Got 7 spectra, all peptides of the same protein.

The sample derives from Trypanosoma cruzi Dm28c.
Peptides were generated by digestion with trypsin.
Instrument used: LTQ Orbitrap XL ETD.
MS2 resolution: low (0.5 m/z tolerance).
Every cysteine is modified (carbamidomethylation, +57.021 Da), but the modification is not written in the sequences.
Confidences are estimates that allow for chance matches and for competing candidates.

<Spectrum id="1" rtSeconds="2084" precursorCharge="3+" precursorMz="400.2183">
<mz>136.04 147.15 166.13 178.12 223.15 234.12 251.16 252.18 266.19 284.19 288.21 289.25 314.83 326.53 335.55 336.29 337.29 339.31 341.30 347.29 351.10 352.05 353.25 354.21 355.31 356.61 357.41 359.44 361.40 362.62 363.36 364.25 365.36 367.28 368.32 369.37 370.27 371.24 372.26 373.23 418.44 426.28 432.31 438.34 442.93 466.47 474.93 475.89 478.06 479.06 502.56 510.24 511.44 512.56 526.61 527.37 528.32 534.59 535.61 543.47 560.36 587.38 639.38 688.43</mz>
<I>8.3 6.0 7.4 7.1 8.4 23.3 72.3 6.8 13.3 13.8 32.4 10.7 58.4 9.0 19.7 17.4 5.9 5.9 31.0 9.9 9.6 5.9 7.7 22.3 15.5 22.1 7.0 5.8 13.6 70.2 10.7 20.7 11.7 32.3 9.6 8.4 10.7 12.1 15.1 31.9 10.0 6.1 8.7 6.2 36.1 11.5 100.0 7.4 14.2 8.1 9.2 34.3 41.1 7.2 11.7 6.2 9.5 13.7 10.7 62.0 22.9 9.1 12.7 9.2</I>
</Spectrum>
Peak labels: [(147.15, "y_1"), (284.19, "y_2"), (560.36, "y_4"), (688.43, "y_5"), (418.44, "y_6²⁺"), (474.93, "y_7²⁺"), (543.47, "y_8²⁺"), (362.62, "y_8³⁺"), (251.16, "b_2"), (364.25, "b_3"), (639.38, "b_5"), (266.19, "y_2-H2O"), (223.15, "a_2"), (336.29, "a_3"), (136.04, "Y immonium")]
Sequence: LHLM(+15.99)QYLHK (0.99)

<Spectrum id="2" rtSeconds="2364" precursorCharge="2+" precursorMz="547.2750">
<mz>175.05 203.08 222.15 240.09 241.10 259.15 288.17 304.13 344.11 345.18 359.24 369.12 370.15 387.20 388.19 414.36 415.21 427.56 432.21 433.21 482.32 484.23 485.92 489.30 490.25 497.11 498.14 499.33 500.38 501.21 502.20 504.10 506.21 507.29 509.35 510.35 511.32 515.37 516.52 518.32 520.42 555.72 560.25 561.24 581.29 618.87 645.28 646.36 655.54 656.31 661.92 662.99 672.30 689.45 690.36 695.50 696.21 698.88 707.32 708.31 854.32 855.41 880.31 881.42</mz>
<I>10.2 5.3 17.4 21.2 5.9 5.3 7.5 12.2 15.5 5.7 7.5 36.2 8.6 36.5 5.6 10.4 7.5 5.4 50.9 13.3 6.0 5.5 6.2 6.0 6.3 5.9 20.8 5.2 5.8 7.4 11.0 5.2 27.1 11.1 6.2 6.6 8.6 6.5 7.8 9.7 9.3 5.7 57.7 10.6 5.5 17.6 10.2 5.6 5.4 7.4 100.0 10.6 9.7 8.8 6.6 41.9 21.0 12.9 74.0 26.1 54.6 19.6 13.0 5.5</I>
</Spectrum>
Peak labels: [(175.05, "y_1"), (304.13, "y_2"), (432.21, "y_3"), (560.25, "y_4"), (707.32, "y_5"), (854.32, "y_6"), (240.09, "b_2"), (387.20, "b_3"), (222.15, "b_2-H2O"), (369.12, "b_3-H2O"), (645.28, "b_5-NH3"), (359.24, "a_3"), (506.21, "a_4"), (388.19, "b_3 isotope"), (433.21, "y_3 isotope"), (561.24, "y_4 isotope"), (646.36, "b_5-NH3 isotope"), (708.31, "y_5 isotope"), (855.41, "y_6 isotope")]
Sequence: (-17.03)-QKFFQQER (0.99)

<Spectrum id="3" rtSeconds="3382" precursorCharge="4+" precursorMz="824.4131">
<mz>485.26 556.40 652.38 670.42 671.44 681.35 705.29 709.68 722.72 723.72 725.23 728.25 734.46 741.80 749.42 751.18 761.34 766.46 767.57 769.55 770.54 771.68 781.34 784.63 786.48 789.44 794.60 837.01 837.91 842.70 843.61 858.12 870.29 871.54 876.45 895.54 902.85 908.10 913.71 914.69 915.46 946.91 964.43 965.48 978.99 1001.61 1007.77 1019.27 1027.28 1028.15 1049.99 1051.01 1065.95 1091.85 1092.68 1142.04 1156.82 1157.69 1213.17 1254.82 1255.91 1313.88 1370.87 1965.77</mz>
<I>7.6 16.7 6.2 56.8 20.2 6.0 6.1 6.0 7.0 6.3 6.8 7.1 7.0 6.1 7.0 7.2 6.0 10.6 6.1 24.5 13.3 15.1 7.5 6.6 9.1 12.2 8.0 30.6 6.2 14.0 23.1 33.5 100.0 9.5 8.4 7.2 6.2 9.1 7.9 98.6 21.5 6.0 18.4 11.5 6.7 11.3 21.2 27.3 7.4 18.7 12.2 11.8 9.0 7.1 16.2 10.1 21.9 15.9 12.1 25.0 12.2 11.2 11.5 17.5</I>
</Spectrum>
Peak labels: [(556.40, "y_5"), (670.42, "y_6"), (769.55, "y_7"), (870.29, "y_8"), (1370.87, "y_12"), (734.46, "y_13²⁺"), (786.48, "y_20³⁺"), (978.99, "y_25³⁺"), (751.18, "b_12²⁺"), (858.12, "b_14²⁺"), (914.69, "b_15²⁺"), (1156.82, "b_19²⁺"), (771.68, "b_19³⁺"), (1213.17, "b_20²⁺"), (1007.77, "b_26³⁺"), (652.38, "y_6-H2O"), (1254.82, "b_21-H2O²⁺"), (837.01, "b_21-H2O³⁺"), (671.44, "y_6 isotope"), (770.54, "y_7 isotope")]
Sequence: TMQIQHEAREEFVDLPEEELTVNPALQK (0.99)

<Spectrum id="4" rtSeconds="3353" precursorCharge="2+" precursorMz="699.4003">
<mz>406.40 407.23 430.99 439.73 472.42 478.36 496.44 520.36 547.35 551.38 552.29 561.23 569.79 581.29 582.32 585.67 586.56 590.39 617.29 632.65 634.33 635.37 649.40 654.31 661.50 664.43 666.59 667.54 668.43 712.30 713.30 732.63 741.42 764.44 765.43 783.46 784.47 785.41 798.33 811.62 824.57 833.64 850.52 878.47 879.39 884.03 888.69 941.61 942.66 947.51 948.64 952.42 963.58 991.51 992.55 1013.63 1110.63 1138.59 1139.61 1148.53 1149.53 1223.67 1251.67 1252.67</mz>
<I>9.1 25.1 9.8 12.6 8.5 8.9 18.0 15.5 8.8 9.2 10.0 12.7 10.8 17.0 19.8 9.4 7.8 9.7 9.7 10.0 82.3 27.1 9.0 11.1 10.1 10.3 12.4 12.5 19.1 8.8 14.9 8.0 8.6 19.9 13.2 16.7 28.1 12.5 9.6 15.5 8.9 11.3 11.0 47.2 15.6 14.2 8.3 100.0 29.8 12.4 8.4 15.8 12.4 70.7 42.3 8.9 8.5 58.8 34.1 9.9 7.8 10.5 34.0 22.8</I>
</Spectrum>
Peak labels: [(407.23, "y_3"), (520.36, "y_4"), (667.54, "y_5"), (764.44, "y_6"), (634.33, "b_5"), (878.47, "b_7"), (991.51, "b_8"), (1138.59, "b_9"), (1251.67, "b_10"), (617.29, "b_5-NH3"), (713.30, "b_6-H2O"), (478.36, "a_4"), (1110.63, "a_9"), (1223.67, "y_10-H2O or a_10"), (635.37, "b_5 isotope"), (879.39, "b_7 isotope"), (992.55, "b_8 isotope"), (1139.61, "b_9 isotope"), (1252.67, "b_10 isotope")]
Sequence: RFTTQPFLFLK (0.99)

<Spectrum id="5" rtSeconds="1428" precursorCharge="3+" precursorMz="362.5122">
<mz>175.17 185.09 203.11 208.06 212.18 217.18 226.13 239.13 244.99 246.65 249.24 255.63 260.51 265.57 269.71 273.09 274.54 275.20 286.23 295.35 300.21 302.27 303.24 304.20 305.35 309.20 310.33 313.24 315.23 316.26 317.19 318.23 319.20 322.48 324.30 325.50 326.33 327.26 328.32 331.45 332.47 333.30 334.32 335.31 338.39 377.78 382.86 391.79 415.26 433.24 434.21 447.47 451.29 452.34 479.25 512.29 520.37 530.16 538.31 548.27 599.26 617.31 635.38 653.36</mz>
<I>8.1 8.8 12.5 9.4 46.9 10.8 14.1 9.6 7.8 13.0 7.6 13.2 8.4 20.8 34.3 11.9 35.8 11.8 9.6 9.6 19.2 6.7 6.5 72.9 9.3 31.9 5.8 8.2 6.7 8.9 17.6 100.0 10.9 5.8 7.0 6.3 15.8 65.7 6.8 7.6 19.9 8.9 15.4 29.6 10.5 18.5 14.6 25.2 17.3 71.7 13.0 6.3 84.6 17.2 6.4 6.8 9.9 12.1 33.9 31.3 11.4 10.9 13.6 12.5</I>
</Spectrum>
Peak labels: [(175.17, "y_1"), (304.20, "y_2"), (433.24, "y_3"), (548.27, "y_4"), (274.54, "y_4²⁺"), (318.23, "y_5²⁺"), (239.13, "b_2"), (451.29, "b_4"), (226.13, "b_4²⁺"), (538.31, "b_5"), (269.71, "b_5²⁺"), (653.36, "b_6"), (327.26, "b_6²⁺"), (391.79, "b_7²⁺"), (286.23, "y_2-H2O"), (520.37, "b_5-H2O"), (324.30, "a_3"), (217.18, "y_3²⁺ or b_4-H2O²⁺"), (415.26, "y_3-H2O or y_7-H2O²⁺"), (635.38, "y_5 or b_6-H2O"), (434.21, "y_3 isotope"), (452.34, "b_4 isotope")]
Sequence: THLVSDEER (0.99)

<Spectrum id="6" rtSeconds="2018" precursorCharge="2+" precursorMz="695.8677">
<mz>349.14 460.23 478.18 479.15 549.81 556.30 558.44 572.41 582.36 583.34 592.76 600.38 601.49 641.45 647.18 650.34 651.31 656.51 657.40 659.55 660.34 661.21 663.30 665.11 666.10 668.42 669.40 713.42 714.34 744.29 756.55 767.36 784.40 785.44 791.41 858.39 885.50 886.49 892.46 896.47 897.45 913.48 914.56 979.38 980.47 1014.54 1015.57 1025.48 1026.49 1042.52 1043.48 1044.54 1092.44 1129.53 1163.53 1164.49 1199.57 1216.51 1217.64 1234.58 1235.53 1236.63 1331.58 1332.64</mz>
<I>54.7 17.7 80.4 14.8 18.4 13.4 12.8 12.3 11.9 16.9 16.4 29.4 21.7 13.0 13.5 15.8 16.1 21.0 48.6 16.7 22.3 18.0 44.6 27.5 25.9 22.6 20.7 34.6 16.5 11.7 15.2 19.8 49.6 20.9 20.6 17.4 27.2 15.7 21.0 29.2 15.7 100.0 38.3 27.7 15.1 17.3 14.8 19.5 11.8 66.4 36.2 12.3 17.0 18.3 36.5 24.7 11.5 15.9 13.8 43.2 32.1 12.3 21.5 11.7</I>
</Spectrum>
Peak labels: [(349.14, "y_3"), (478.18, "y_4"), (791.41, "y_7"), (892.46, "y_8"), (979.38, "y_9"), (1092.44, "y_10"), (1163.53, "y_11"), (1234.58, "y_12"), (600.38, "b_6"), (713.42, "b_7"), (784.40, "b_8"), (913.48, "b_9"), (1042.52, "b_10"), (1129.53, "b_11"), (1216.51, "b_12"), (460.23, "y_4-H2O"), (583.34, "b_6-NH3"), (767.36, "b_8-NH3"), (896.47, "b_9-NH3"), (1025.48, "b_10-NH3"), (1199.57, "b_12-NH3"), (885.50, "a_9"), (1014.54, "a_10"), (582.36, "y_11²⁺ or b_6-H2O"), (479.15, "y_4 isotope"), (714.34, "b_7 isotope"), (785.44, "b_8 isotope"), (897.45, "b_9-NH3 isotope"), (914.56, "b_9 isotope"), (980.47, "y_9 isotope"), (1026.49, "b_10-NH3 isotope"), (1043.48, "b_10 isotope"), (1164.49, "y_11 isotope"), (1217.64, "b_12 isotope"), (1235.53, "y_12 isotope")]
Sequence: RAALSTIAEESSR (0.99)

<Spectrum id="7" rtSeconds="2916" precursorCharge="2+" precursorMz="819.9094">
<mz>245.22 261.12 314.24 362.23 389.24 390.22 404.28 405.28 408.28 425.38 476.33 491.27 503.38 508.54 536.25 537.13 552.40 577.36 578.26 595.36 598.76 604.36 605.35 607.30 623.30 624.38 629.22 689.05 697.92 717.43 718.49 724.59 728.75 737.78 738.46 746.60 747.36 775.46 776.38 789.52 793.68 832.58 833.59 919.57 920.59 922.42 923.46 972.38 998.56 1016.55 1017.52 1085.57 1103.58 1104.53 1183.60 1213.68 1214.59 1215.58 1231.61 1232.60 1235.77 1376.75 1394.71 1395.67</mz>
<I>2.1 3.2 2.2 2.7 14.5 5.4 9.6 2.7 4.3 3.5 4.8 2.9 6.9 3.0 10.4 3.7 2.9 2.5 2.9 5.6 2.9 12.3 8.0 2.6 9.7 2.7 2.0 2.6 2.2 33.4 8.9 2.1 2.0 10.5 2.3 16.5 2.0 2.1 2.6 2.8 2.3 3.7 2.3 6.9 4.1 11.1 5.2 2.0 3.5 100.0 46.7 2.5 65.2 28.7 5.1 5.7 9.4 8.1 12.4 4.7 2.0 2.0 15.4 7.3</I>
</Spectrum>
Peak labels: [(404.28, "y_3"), (503.38, "y_4"), (604.36, "y_5"), (717.43, "y_6"), (832.58, "y_7"), (919.57, "y_8"), (1016.55, "y_9"), (1103.58, "y_10"), (552.40, "y_10²⁺"), (1231.61, "y_11"), (1394.71, "y_12"), (697.92, "y_12²⁺"), (746.60, "y_13²⁺"), (245.22, "b_2"), (408.28, "b_3"), (536.25, "b_4"), (623.30, "b_5"), (922.42, "b_8"), (998.56, "y_9-H2O"), (1085.57, "y_10-H2O"), (1213.68, "y_11-H2O"), (1214.59, "y_11-NH3"), (1376.75, "y_12-H2O"), (789.52, "b_7-H2O"), (595.36, "a_5"), (405.28, "y_3 isotope"), (537.13, "b_4 isotope"), (624.38, "b_5 isotope"), (718.49, "y_6 isotope"), (833.59, "y_7 isotope"), (920.59, "y_8 isotope"), (923.46, "b_8 isotope"), (1017.52, "y_9 isotope"), (1104.53, "y_10 isotope"), (1215.58, "y_11-NH3 isotope"), (1232.60, "y_11 isotope"), (1395.67, "y_12 isotope")]
Sequence: FPYQSPSDLTVTQR (0.99)

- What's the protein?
  Flagellar attachment zone protein 1 conserved domain-containing protein (TCDM_05004, V5AZQ0).

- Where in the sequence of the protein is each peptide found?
  FPYQSPSDLTVTQR (426-439), LHLMQYLHK (462-470), RAALSTIAEESSR (518-530), RFTTQPFLFLK (748-758), QKFFQQER (859-866), THLVSDEER (1086-1094), TMQIQHEAREEFVDLPEEELTVNPALQK (1299-1326).

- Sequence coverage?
  92 of the 1371 residues, or 7%.